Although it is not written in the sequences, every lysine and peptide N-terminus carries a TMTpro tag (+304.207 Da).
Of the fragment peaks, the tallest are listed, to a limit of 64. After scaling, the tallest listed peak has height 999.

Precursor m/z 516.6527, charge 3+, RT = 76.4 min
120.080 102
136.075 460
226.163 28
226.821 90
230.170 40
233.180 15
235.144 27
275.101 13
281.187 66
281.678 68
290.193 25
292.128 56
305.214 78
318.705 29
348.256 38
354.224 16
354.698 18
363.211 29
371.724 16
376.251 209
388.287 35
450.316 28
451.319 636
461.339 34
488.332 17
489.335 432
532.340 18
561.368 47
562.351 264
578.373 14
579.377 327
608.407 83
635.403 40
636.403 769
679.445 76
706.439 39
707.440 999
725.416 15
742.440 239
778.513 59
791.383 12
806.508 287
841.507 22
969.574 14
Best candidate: ALFAVYQK
Conf.: 99%
Lower-ranked matches: none
Mods: only the fixed ones | Calculated monoisotopic mass: 1546.9368 Da | Bonds covered: 7 of 7 | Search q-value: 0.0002 | Observed mass: 1546.936 Da
Identified fragments:
imm. F: 120.080
imm. Y: 136.075
y1++: 226.163
y2-NH3++: 281.678
y2++: 290.193
internal YQ: 292.128
tag ion: 305.214
a1: 348.256
y3-NH3++: 363.211
y3++: 371.724
b1: 376.251
y1: 451.319
a2: 461.339
b2: 489.335
y2-H2O: 561.368
y2-NH3: 562.351
y2: 579.377
a3: 608.407
b3: 636.403
a4: 679.445
b4: 707.440
y3-NH3: 725.416
y3: 742.440
a5: 778.513
b5: 806.508
y4: 841.507
b6: 969.574

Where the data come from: Source organism: Bdellovibrio bacteriovorus HD100. Sample details: strain: HD100 and K-12 MG1655; material: cell pellet; genotype: wild type; medium: Ca/HEPES buffer. The digesting enzyme was trypsin. Spectra from Orbitrap Fusion Lumos.